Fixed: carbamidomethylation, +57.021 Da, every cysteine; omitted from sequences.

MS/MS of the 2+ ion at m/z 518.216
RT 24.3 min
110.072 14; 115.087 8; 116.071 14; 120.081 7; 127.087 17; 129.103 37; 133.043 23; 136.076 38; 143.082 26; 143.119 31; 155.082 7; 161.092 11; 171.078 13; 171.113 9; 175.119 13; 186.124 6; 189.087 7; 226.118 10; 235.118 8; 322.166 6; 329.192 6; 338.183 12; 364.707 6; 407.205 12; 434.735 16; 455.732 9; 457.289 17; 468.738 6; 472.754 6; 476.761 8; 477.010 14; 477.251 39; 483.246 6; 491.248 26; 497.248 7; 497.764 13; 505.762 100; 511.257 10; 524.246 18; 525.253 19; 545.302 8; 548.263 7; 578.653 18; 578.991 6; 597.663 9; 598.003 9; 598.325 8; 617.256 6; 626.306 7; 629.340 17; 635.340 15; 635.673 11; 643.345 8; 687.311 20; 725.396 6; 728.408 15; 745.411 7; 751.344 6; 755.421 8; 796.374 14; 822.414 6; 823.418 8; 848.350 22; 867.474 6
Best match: STCYGEYR [90%]
Share of listed intensity explained: 17%; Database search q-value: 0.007; Precursor neutral mass: 1034.417 Da
Ions assigned: 133.043 is Imm-C(cam), 136.076 is Imm-Y, 161.092 is a(2), 171.078 is b(2)-H2O, 175.119 is y(1), 189.087 is b(2), 338.183 is y(2), 524.246 is y(4), 687.311 is y(5)

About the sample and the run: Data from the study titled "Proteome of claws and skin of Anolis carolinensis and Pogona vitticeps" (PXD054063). Species listed for the study: Anolis carolinensis and Pogona vitticeps. Sample conditions: material: back skin. Protein cleavage by trypsin. How were the spectra acquired? On Orbitrap Exploris 480, using HCD.